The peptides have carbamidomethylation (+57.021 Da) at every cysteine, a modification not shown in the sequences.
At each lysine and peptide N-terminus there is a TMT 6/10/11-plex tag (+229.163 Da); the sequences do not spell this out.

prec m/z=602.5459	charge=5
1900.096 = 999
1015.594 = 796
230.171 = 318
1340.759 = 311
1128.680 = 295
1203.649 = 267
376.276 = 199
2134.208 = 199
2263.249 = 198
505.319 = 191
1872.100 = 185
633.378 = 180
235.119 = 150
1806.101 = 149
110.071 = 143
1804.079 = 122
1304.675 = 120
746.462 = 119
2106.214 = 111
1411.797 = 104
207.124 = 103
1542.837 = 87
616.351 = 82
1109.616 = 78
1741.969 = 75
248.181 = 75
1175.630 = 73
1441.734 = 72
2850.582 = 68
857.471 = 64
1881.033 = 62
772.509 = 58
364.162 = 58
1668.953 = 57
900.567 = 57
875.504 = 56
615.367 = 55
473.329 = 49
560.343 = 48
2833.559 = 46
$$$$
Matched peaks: y1 +K at 376.276 | y2 +E at 505.319 | y3 +Q at 633.378 | y4 +I at 746.462 | y5 +E at 875.504 | y7 +PH at 1109.616 | y10 +AMK at 1668.953 | y12 +PD at 1881.033 | b3 +ANK at 772.509 | b4 +Q at 900.567 | b5 +D at 1015.594 | b6 +L at 1128.680 | b8 +PD at 1340.759 | b9 +A at 1411.797 | b10 +M at 1542.837 | b11 +K at 1900.096 | b13 +PH at 2134.208 | b14 +E at 2263.249 | y3-H2O at 615.367 | y3-NH3 at 616.351 | a11 at 1872.100 | a13 at 2106.214 | int. PH-CO at 207.124 | int. PH at 235.119 | int. PHE at 364.162 | int. AMK at 560.343 | immonium H at 110.071 | tag ion at 230.171
Peptide call: ANKQDLPDAMKPHEIQEK
Match confidence: very high
Mods: only the fixed ones
Calculated mass: 3007.6936 Da
Precursor mass error: -0.2 ppm
Intensity explained: 82%
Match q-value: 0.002
Protein: ADP-ribosylation factor 6 (ARF6, P62330)
Residues: 121-138
Precursor neutral mass: 3007.693 Da
Order not shown by the fragments: A1-K3, P7-D8, P12-H13

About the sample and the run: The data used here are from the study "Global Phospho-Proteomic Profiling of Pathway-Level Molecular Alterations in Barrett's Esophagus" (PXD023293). The sample was obtained from Homo sapiens. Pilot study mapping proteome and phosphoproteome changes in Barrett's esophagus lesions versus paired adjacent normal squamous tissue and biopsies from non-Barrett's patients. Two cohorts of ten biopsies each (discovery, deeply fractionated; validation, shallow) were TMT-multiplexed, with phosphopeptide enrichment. The sample: material: esophageal biopsy; multiplexed: Barrett's esophagus, paired adjacent normal and non-Barrett's control biopsies. Enzymatic digestion was performed using trypsin. Acquisition instrument: Q Exactive HF-X. Where isotope peaks gave a fragment's charge, it was converted to its singly charged m/z.